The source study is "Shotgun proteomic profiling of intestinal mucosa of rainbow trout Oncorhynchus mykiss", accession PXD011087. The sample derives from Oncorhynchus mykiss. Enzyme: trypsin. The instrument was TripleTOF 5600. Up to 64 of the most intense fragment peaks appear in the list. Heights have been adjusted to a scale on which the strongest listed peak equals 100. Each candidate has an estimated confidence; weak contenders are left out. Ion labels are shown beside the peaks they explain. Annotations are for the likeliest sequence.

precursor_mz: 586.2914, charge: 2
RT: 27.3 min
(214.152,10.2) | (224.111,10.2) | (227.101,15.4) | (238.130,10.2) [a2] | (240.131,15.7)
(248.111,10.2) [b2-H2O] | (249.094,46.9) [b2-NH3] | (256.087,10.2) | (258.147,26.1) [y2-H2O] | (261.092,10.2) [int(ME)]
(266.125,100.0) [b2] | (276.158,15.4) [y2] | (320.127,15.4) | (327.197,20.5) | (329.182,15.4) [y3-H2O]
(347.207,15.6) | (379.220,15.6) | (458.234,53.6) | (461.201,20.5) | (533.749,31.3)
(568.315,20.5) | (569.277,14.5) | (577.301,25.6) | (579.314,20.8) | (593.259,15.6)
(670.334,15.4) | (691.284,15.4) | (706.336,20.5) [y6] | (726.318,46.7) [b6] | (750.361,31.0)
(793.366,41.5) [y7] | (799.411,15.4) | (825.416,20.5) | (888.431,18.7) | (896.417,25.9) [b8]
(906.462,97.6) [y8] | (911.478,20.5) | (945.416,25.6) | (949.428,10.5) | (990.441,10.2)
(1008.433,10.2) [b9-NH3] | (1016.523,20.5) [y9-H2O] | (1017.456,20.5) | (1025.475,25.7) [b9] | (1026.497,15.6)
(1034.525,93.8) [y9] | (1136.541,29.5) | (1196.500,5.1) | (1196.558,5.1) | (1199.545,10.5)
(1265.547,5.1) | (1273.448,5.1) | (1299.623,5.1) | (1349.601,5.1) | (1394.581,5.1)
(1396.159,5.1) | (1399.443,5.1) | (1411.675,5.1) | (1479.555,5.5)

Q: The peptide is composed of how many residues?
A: Peptide length = 10 residues.

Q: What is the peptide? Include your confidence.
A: HQISMEVAEK 0.99

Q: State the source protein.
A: 1-acyl-sn-glycerol-3-phosphate acyltransferase delta (LOC110503015, A0A8C7VX29), residues 185 to 194.

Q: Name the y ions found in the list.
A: y2, y6, y7, y8 and y9.